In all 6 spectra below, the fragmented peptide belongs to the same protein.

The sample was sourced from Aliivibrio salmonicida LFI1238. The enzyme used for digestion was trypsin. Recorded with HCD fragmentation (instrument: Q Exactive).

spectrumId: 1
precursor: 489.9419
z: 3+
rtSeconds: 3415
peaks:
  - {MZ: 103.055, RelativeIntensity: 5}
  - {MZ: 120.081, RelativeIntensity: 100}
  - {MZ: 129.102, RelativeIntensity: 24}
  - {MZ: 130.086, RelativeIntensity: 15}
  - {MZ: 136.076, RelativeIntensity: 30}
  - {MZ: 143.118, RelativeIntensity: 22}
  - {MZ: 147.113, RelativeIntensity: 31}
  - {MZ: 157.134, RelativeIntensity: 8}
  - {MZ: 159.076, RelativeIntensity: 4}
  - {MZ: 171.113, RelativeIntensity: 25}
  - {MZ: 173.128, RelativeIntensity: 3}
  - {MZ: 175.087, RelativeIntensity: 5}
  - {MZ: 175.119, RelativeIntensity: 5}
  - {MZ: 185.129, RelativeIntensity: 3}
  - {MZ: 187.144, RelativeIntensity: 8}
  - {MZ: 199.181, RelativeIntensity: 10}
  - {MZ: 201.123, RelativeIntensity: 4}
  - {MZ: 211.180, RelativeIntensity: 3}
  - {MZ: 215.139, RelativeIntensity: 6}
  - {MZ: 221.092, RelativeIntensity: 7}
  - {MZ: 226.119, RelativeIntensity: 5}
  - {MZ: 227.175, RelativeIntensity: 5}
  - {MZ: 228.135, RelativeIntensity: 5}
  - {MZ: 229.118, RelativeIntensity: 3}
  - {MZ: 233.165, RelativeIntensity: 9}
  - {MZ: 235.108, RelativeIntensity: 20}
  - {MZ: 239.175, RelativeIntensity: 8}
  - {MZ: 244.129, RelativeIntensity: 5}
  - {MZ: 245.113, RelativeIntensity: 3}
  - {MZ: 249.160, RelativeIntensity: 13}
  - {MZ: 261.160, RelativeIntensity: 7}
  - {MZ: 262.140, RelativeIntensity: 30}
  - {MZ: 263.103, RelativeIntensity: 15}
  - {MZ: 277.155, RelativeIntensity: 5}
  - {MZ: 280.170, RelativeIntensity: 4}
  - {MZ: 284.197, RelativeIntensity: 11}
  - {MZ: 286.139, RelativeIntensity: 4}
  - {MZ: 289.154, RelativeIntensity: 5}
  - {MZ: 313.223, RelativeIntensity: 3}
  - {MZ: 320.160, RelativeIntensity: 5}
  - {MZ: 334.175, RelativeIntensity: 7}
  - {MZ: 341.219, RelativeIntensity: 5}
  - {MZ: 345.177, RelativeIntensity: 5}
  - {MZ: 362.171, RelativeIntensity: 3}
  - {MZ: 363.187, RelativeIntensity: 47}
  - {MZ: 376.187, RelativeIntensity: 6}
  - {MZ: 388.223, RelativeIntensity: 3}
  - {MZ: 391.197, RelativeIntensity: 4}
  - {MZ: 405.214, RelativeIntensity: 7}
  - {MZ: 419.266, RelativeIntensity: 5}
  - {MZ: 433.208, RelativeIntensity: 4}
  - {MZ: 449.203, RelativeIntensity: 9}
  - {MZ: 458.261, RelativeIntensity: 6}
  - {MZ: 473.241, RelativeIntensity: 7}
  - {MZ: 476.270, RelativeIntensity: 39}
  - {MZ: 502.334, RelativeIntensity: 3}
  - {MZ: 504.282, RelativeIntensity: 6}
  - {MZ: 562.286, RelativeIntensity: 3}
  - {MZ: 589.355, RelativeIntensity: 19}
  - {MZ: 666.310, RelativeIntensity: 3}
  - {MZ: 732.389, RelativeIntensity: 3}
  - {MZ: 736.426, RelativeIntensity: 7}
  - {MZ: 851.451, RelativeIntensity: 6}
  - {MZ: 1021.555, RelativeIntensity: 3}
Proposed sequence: VALYGIDFLITDK (99%)
Peak assignments:
120.08,immonium F
363.19,y3
476.27,y4
147.11,y1
136.08,immonium Y
262.14,y2
171.11,b2
129.10,y1-H2O
143.12,a2
235.11,DF-CO internal
589.36,y5
130.09,y1-NH3
263.10,DF internal
249.16,LY-CO internal
284.20,b3
199.18,LI-CO internal
449.20,YGID internal
233.17,FL-CO internal
187.14,IT-CO internal
157.13,AL-CO internal
334.18,LYG internal
736.43,y6
405.21,ALYG internal
221.09,YG internal
261.16,FL internal
851.45,y7
458.26,y4-H2O
504.28,b5
215.14,IT internal
376.19,IDF internal
227.18,LI internal
345.18,y3-H2O
244.13,y2-H2O
277.16,LY internal
286.14,GID internal
201.12,ID-CO internal
433.21,GIDF internal
185.13,AL internal
229.12,ID internal
1021.56,y9
245.11,y2-NH3
732.39,b7

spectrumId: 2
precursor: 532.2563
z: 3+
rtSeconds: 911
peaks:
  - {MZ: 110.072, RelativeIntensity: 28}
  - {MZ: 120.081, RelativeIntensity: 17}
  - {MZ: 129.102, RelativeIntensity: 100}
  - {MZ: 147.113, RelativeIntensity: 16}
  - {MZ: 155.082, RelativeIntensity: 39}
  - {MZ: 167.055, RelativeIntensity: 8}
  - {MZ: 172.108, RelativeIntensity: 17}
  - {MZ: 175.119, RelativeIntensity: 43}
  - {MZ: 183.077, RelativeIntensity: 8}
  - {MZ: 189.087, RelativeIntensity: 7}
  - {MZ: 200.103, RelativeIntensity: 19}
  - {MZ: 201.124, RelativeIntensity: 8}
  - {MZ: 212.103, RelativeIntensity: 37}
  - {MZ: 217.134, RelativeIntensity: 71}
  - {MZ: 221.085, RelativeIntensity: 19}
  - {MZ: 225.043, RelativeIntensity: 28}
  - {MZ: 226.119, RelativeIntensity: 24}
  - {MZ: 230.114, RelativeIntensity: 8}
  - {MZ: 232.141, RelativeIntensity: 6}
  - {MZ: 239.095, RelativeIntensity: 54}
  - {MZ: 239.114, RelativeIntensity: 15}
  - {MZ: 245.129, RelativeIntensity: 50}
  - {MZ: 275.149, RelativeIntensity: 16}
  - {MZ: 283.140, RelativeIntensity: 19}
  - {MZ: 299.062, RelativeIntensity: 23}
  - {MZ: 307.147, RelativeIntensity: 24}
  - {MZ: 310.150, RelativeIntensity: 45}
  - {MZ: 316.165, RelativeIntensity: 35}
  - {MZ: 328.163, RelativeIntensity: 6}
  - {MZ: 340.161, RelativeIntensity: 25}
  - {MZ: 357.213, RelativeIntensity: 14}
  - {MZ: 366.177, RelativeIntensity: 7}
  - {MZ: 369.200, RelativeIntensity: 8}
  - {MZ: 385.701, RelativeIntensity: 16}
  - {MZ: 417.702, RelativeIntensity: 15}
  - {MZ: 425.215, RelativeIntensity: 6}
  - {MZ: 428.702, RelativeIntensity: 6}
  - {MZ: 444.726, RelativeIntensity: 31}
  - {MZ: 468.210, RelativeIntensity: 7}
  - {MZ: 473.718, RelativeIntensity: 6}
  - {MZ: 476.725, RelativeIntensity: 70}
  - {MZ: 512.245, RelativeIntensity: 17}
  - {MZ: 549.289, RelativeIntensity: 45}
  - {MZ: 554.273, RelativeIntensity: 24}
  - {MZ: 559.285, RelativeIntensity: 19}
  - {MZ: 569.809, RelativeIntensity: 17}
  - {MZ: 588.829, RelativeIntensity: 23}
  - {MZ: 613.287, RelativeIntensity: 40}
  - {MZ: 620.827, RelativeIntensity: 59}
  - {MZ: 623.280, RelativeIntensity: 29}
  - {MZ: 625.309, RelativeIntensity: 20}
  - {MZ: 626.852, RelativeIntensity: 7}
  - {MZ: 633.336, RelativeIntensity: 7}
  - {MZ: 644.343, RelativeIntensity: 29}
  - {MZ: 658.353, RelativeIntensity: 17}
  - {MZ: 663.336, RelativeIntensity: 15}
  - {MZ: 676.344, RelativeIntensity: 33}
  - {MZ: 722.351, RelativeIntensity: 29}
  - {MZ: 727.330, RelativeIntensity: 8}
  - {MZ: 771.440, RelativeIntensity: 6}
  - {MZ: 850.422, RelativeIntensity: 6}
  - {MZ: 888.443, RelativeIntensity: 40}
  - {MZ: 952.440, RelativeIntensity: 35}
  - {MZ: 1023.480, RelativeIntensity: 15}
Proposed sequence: QAGAPFAPGANPM[+15.9949]HGR (99%)
Peak assignments:
476.73,y9^2
310.15,b4-H2O
549.29,y5-CH4SO
175.12,y1
613.29,y5
888.44,y9-CH4SO
316.17,APF internal
952.44,y9
444.73,y9-CH4SO^2
110.07,immonium H
340.16,PGAN internal
307.15,y5^2
226.12,GAP internal
554.27,b6-H2O
625.31,b7-H2O
283.14,ANP internal
200.10,b2
172.11,a2
120.08,immonium F
512.25,y10^2
275.15,y5-CH4SO^2
239.11,b3-H2O
1023.48,y10
663.34,y6-CH4SO
727.33,y6
369.20,y3
183.08,b2-NH3
468.21,y9-NH3^2
328.16,b4
232.14,y2
850.42,b10-H2O
425.22,b5

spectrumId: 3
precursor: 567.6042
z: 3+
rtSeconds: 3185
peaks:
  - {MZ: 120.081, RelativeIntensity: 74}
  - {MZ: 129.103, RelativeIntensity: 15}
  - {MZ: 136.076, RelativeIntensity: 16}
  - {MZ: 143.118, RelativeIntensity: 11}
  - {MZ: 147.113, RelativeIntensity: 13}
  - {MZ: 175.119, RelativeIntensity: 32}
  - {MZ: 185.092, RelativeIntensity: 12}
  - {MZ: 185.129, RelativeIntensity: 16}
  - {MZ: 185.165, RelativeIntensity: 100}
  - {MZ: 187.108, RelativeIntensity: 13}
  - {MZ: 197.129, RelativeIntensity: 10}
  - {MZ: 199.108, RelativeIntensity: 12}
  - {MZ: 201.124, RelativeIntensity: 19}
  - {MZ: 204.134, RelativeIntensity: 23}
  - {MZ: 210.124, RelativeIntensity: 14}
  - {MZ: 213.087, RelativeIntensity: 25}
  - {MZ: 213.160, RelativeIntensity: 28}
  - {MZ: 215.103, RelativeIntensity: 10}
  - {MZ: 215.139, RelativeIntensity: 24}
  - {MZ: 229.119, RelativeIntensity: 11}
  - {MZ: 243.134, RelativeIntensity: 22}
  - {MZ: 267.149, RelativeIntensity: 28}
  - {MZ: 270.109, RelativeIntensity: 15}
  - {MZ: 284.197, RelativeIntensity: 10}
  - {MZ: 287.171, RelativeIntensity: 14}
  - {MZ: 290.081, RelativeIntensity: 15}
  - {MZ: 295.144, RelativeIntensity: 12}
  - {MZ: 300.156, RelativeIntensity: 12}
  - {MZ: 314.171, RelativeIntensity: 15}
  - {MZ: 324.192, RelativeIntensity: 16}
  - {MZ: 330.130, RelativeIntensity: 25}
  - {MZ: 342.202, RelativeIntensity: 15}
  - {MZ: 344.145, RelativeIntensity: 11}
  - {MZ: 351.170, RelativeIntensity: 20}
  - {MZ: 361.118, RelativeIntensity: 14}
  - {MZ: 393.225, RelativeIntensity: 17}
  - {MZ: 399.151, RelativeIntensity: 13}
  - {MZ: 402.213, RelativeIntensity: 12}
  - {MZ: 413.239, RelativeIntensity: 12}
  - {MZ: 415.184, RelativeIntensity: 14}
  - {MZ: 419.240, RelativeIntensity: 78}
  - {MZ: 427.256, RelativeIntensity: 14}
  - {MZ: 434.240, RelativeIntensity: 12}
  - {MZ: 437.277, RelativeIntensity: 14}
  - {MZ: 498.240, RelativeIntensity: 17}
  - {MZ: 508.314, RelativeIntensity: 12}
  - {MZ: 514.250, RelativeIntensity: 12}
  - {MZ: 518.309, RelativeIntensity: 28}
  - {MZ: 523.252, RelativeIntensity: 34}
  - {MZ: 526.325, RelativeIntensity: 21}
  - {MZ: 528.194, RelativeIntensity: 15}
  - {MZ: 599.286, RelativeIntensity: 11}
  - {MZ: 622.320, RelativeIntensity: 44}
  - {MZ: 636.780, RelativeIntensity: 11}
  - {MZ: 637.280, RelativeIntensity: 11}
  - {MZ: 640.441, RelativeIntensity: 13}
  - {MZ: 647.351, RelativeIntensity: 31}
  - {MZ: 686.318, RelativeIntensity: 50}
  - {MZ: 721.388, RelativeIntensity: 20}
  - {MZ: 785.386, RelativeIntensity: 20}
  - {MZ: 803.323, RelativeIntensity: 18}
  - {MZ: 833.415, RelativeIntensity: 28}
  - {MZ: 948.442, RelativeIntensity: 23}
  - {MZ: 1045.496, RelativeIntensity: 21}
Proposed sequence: VDDIAC[+57.0215]ELVSTFM[+15.9949]GK (90%)
Peak assignments:
120.08,immonium F
686.32,y6
622.32,y6-CH4SO
330.13,b3
204.13,y2
785.39,y7
721.39,y7-CH4SO
351.17,y3
803.32,b7
498.24,y4
324.19,ELV-H2O internal
129.10,y1-H2O
342.20,ELV internal
287.17,y3-CH4SO
361.12,AC[+57.0215]E internal
415.18,DDIA internal
187.11,a2
147.11,y1
514.25,b5
434.24,y4-CH4SO
300.16,DIA internal
599.29,y5
344.15,DDI internal
215.10,b2

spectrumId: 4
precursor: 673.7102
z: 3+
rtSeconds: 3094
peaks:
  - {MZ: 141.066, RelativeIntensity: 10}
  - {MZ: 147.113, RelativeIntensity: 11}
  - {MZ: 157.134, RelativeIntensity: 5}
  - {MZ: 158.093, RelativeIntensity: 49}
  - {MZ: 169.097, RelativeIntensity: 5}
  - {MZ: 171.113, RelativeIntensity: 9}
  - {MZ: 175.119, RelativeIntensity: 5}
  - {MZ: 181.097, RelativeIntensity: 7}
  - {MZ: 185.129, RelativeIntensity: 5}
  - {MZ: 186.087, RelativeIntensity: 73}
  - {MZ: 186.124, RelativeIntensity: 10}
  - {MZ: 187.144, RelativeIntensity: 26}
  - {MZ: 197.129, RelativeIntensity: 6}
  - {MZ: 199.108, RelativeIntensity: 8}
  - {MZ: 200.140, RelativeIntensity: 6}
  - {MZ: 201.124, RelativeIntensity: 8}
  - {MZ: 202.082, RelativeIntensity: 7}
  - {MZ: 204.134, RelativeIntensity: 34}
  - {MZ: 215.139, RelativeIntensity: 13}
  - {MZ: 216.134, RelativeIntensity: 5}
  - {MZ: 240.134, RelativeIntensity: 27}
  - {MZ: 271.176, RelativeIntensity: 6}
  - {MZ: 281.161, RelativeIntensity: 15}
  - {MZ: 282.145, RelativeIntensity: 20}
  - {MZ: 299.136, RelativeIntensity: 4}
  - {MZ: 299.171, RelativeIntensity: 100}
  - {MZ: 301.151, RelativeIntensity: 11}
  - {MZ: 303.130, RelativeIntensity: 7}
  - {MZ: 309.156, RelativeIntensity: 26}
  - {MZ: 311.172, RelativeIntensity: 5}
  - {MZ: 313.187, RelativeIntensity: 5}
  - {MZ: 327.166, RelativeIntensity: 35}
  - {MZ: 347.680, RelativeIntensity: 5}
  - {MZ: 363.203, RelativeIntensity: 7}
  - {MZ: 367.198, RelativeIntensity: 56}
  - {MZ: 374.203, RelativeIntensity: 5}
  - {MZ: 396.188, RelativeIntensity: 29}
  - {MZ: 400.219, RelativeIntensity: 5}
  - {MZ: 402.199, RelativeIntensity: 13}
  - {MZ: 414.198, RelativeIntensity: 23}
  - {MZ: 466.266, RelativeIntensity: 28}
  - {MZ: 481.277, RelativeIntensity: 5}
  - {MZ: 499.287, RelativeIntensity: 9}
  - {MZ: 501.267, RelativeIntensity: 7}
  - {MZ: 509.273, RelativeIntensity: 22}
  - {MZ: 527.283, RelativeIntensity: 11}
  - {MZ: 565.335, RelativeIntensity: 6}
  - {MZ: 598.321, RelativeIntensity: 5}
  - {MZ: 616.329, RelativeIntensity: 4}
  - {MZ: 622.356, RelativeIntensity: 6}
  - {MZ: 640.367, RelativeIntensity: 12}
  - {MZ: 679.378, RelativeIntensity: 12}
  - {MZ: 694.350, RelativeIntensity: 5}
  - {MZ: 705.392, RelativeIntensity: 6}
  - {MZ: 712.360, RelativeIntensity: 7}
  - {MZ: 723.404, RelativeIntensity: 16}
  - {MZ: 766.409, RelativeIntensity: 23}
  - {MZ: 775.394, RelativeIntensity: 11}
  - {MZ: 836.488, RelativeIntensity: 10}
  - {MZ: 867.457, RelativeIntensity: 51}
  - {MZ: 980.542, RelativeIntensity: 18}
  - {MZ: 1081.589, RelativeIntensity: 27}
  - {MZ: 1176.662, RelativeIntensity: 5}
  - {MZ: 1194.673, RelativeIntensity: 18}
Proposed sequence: NAIPTQSILTITSNVVYGK (99%)
Peak assignments:
299.17,b3
186.09,b2
367.20,y3
867.46,y8
158.09,a2
327.17,PTQ internal
204.13,y2
466.27,y4
1081.59,y10
187.14,LT-CO internal
309.16,PTQ-H2O internal
766.41,y7
414.20,PTQS internal
282.15,b3-NH3
1194.67,y11
980.54,y9
281.16,b3-H2O
402.20,TSNV internal
215.14,LT internal
640.37,PTQSIL internal
679.38,y6
147.11,y1
527.28,PTQSI internal
301.15,SNV internal
186.12,y2-H2O
171.11,PT-CO internal
199.11,PT internal
201.12,SI internal
202.08,SN internal
181.10,PT-H2O internal
303.13,TSN internal
712.36,b7
197.13,LT-H2O internal
565.34,y5
271.18,a3
694.35,b7-H2O
313.19,NVV internal
400.22,SNVV internal
157.13,AI-CO internal
1176.66,y11-H2O
185.13,AI internal

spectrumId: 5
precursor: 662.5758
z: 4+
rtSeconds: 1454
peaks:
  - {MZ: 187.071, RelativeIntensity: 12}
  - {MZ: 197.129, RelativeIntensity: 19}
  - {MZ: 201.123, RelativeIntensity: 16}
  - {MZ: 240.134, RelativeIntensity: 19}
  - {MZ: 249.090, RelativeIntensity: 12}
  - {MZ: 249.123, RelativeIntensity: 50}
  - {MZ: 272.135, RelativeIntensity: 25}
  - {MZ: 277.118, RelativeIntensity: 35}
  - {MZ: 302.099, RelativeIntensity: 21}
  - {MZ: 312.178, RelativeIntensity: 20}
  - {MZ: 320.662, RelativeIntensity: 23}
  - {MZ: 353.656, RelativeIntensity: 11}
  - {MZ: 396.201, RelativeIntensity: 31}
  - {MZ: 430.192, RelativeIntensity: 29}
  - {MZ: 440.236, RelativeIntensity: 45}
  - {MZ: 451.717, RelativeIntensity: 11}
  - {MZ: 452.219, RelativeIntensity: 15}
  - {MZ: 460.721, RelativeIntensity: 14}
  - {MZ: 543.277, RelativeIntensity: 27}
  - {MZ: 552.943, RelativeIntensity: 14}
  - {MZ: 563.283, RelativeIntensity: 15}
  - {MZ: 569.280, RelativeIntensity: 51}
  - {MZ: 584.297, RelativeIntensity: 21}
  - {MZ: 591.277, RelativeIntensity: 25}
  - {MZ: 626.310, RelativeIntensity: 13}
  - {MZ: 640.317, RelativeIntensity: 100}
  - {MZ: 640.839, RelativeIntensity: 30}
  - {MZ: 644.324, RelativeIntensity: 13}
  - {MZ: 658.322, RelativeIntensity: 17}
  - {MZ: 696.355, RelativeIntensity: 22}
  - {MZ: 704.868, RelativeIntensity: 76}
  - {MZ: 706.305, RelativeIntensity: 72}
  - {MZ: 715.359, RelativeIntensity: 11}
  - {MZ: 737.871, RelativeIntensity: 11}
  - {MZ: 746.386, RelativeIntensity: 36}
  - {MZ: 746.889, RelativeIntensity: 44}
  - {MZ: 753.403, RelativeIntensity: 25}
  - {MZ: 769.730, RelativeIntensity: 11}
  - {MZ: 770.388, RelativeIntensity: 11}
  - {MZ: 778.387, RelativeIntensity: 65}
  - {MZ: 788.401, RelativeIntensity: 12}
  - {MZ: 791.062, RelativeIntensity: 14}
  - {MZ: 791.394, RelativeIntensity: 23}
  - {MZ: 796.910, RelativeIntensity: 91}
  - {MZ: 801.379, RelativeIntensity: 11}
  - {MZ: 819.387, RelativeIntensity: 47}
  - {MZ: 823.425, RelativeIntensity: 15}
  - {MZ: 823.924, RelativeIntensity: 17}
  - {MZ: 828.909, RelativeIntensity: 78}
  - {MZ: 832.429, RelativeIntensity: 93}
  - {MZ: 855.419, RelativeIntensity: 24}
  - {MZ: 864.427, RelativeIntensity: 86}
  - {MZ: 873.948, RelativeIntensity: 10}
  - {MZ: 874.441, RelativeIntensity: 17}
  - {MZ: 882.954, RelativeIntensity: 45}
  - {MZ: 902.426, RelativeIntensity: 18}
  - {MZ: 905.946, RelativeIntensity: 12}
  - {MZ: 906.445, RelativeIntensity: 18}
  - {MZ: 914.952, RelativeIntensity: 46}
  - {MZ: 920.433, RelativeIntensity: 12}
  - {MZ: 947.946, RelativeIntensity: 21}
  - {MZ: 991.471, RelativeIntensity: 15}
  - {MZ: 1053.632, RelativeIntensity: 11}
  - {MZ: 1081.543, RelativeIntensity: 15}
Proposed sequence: FEKGEDLTATM[+15.9949]QLREEIAEQHR (99%)
Peak assignments:
640.32,y5
832.43,y14-CH4SO^2
796.91,y13-CH4SO^2
864.43,y14^2
828.91,y13^2
704.87,y11^2
706.31,b6
778.39,y12^2
569.28,y4
249.12,a2
819.39,b7
914.95,y15^2
882.95,y15-CH4SO^2
440.24,y3
746.89,y12-CH4SO^2 13C
746.39,y12-CH4SO^2
277.12,b2
640.84,y10^2
430.19,KGED internal
591.28,b5
753.40,y6
855.42,y14-H2O^2
320.66,y5^2
791.39,a7
696.36,y11-NH3^2
947.95,b16^2
302.10,GED internal
584.30,y9^2
312.18,y2
902.43,b8-H2O
906.45,y15-NH3^2
658.32,prec-NH3^4
563.28,a5
991.47,b9
791.06,y20^3
460.72,b8^2
552.94,y13^3
905.95,y15-H2O^2
187.07,GE internal
249.09,TM[+15.9949] internal
920.43,b8
353.66,b6^2
801.38,b7-H2O
451.72,b8-H2O^2

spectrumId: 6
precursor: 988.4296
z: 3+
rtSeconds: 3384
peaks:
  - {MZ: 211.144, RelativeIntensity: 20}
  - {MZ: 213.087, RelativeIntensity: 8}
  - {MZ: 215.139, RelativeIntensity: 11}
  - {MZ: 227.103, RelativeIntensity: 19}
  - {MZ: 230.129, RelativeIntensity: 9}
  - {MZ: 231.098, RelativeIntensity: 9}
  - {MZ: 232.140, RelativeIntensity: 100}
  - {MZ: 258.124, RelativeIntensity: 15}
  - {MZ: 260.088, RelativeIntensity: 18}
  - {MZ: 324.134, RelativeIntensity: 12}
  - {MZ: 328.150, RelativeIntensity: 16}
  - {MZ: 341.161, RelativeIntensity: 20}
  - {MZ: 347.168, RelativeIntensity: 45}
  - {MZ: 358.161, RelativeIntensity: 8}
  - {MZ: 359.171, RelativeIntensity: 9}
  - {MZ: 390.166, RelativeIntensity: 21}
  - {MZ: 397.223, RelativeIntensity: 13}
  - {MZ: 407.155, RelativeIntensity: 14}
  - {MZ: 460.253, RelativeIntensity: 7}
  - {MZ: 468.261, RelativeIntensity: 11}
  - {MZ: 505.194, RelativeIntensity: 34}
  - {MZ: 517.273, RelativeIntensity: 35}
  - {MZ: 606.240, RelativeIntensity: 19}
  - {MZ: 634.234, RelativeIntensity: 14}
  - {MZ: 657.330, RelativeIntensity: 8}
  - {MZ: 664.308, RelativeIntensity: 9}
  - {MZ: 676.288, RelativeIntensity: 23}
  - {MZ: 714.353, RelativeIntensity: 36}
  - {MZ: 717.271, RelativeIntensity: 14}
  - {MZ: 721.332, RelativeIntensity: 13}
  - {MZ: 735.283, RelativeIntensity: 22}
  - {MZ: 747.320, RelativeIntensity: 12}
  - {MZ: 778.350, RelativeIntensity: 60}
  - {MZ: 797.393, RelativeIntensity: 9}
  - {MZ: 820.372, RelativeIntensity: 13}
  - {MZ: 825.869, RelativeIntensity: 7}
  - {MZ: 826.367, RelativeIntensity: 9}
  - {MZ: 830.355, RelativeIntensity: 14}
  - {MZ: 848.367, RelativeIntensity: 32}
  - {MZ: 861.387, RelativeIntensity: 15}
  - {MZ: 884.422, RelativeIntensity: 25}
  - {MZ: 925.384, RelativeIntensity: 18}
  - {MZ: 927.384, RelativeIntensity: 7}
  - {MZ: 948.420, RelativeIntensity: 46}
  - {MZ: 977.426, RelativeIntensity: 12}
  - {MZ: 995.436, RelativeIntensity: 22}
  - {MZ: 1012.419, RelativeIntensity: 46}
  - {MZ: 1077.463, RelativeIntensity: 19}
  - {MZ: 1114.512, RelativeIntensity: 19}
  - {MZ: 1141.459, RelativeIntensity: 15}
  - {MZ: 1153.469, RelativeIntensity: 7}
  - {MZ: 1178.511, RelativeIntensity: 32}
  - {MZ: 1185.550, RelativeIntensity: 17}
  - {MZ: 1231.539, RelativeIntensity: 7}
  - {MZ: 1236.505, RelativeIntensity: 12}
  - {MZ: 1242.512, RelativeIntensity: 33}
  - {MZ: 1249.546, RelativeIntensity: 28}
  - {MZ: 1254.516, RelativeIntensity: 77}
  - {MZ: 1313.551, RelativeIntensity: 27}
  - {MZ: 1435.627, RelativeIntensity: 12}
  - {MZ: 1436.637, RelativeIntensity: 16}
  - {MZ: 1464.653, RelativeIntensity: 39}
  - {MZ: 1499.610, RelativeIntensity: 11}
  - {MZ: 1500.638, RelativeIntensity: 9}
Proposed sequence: TPEYDELFSGDPIWATESM[+15.9949]GGM[+15.9949]GLDGR (99%)
Peak assignments:
232.14,y2
1254.52,b11
778.35,y8
948.42,y10-CH4SO
1012.42,y10
347.17,y3
1464.65,b13
714.35,y8-CH4SO
517.27,y5
505.19,PEYD internal
1242.51,y12
1178.51,y12-CH4SO
848.37,b7
1249.55,y13-CH4SO
1313.55,y13
995.44,b8
735.28,b6
390.17,PEY internal
341.16,WAT-H2O internal
211.14,PI internal
1077.46,y11-CH4SO
227.10,PE internal
606.24,b5
925.38,y9
260.09,SGD internal
328.15,b3
1436.64,y14-CH4SO 13C
861.39,y9-CH4SO
1141.46,y11
258.12,WA internal
830.36,b7-H2O
407.16,FSGD internal
634.23,PEYDE internal
717.27,b6-H2O
397.22,PIW internal
820.37,a7
721.33,y7
1435.63,y14-CH4SO
1236.51,b11-H2O
977.43,b8-H2O
747.32,PEYDEL internal
468.26,PIWA internal
359.17,WAT internal
231.10,TE internal
664.31,y6
230.13,WA-CO internal
657.33,y7-CH4SO
358.16,DEL internal
213.09,DP internal
460.25,y4

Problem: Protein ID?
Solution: Formate acetyltransferase (pflB, B6EH58).

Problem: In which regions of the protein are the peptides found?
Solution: VALYGIDFLITDK (183-195), FEKGEDLTATMQLREEIAEQHR (206-227), TPEYDELFSGDPIWATESMGGMGLDGR (319-345), VDDIACELVSTFMGK (572-586), NAIPTQSILTITSNVVYGK (595-613), QAGAPFAPGANPMHGR (623-638).

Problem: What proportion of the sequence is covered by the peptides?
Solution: 15% coverage, from 112 of 758 residues.